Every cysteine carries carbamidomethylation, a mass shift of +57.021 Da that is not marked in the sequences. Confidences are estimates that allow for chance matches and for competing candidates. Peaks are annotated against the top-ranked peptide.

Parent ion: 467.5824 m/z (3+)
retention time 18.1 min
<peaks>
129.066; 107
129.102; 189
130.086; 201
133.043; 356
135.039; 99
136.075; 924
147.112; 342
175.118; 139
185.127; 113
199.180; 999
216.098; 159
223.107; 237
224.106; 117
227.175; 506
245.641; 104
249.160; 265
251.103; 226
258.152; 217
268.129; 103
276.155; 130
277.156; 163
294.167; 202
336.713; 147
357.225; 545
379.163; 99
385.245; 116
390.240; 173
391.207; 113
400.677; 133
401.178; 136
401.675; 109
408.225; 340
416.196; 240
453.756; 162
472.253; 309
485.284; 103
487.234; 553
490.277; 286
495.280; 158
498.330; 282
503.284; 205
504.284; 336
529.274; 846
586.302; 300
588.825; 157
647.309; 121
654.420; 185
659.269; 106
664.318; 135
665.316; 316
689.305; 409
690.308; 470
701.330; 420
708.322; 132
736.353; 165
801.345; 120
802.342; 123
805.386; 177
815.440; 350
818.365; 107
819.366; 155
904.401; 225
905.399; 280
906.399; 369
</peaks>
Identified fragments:
y1 185.127
y3 416.196
y4 487.234
y5 586.302
y6 701.330
y10(2+) 588.825
b3 391.207
b4 490.277
b4(2+) 245.641
b5(2+) 294.167
b7 815.440
b7(2+) 408.225
C(cam) immonium 133.043
Leading candidate: SHR(+10)VPLDVACAR(+10)
P(correct): 0.99
Mods: a heavy SILAC label on R3 and a heavy SILAC label on R12; Formula: C45[13C]12H97N13[15N]8O17S; Calculated monoisotopic mass: 1399.7257 Da; Error: -0.3 ppm; Cleavages seen: 9 of 11; Protein match: Plectin (PLEC, Q15149); Protein positions: 3286-3297; Taxon: Homo sapiens; Observed mass: 1399.725 Da

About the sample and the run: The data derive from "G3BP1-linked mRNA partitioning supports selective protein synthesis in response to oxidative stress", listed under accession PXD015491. The sample comes from Homo sapiens. Sample conditions: strain: PC-3; material: cells; extract: streptavidin pull-down of APEX-biotinylated proteins; silac mix: light empty-vector APEX control and heavy APEX-G3BP1. Digestion protease: trypsin. Data were collected with HCD fragmentation on Orbitrap Fusion Lumos.